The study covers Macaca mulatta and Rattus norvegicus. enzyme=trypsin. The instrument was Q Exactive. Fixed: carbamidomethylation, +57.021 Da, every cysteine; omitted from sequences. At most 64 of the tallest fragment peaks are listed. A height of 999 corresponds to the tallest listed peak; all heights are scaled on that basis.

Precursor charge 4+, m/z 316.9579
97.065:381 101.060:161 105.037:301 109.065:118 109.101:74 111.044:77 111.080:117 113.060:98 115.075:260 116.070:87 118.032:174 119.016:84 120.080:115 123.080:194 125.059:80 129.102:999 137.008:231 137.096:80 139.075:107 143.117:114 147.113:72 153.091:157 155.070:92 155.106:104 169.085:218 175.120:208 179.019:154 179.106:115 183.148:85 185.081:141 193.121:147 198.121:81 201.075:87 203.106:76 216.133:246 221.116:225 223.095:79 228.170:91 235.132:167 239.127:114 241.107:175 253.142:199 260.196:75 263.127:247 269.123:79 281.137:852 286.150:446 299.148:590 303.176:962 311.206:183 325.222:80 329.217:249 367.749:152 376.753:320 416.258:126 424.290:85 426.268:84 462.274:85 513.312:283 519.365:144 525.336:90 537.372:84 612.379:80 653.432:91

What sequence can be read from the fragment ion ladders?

Taking the precursor at m/z 316.9579 with its charge of 4+, we get a neutral mass of 1263.802 Da.

y ions: C-terminus first, starting mass water plus a proton (19.018):
y1 175.120: +156.102 = R
y2 303.176: +128.056 = Q
y3 416.258: +113.082 = L/I
y4 513.312: +97.054 = P
y5 612.379: +99.067 = V
The gap from the last y ion to the whole peptide (MH+) is 652.43, which corresponds to an unassigned stretch

b ladder, read from the N-terminal end, beginning with a proton (1.007):
b2 216.133: +215.126 = a gap (could be K + S, in either order)
b3 329.217: +113.084 = L/I
b4 426.268: +97.051 = P
b5 525.336: +99.068 = V
b6 653.432: +128.096 = K

Putting the steps together: {215.126}LPVKVPLQR. This is not a full sequence. L = Leu or Ile.

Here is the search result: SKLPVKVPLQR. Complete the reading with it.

SK accounts for the 215.126 gap (calc. 215.127).
The peptide's calculated mass is 1263.803 Da.

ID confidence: firm, 99%
Peak identities: 175.120 is y1; 198.121 is b2-H2O; 216.133 is b2; 286.150 is y2-NH3; 303.176 is y2; 311.206 is b3-H2O; 325.222 is int PVK; 329.217 is b3; 367.749 is b7-H2O++; 376.753 is b7++; 416.258 is y3; 424.290 is int PVKV; 426.268 is b4; 513.312 is y4; 525.336 is b5; 612.379 is y5; 653.432 is b6